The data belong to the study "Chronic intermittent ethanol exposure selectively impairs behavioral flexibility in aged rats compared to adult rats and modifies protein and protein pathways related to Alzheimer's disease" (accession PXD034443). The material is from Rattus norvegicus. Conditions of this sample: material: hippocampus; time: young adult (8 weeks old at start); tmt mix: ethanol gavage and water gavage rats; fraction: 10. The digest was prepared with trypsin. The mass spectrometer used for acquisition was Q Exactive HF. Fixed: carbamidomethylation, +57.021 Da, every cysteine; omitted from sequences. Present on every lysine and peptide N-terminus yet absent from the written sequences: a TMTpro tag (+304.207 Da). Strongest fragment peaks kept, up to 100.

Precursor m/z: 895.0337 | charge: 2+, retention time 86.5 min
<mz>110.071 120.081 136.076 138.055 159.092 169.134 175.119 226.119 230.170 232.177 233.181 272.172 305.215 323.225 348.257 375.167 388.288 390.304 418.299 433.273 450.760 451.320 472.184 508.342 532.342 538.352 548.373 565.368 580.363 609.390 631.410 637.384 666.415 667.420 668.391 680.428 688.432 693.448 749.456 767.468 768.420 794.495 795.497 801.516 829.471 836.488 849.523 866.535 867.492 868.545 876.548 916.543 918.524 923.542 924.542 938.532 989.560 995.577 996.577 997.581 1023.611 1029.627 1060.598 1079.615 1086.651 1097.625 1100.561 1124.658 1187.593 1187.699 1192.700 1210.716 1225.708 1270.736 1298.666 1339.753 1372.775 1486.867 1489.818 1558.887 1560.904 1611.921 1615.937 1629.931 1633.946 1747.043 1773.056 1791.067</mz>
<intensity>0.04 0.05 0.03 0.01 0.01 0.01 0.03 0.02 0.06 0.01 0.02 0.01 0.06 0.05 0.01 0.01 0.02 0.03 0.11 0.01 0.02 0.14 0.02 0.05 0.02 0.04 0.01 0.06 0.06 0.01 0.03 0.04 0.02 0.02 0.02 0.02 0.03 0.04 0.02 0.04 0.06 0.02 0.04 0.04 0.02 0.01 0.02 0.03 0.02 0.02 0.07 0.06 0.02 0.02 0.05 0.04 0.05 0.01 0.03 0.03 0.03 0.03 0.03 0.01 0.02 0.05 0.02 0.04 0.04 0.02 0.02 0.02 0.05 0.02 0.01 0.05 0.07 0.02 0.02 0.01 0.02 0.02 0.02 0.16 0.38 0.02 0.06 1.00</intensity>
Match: LFTTVETLEK (prob. 99%)
Modifications: only the fixed ones
Chemical formula: C70[13C]14H139N13[15N]4O24
Theoretical neutral mass: 1788.0530 Da
Error: -0.1 ppm
Bond coverage: 9 of 9
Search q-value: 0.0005
Protein's organism: Rattus norvegicus
Neutral mass: 1788.053 Da
Order not shown by the fragments: none
Ion assignments: y1 (451.320) | y2 (580.363) | y3 (693.448) | y4 (794.495) | y5 (923.542) | b1 (418.299) | b2 (565.368) | b3 (666.415) | b4 (767.468) | b5 (866.535) | b6 (995.577) | b4-H2O (749.456) | a1 (390.304) | immonium F (120.081) | tag ion (305.215)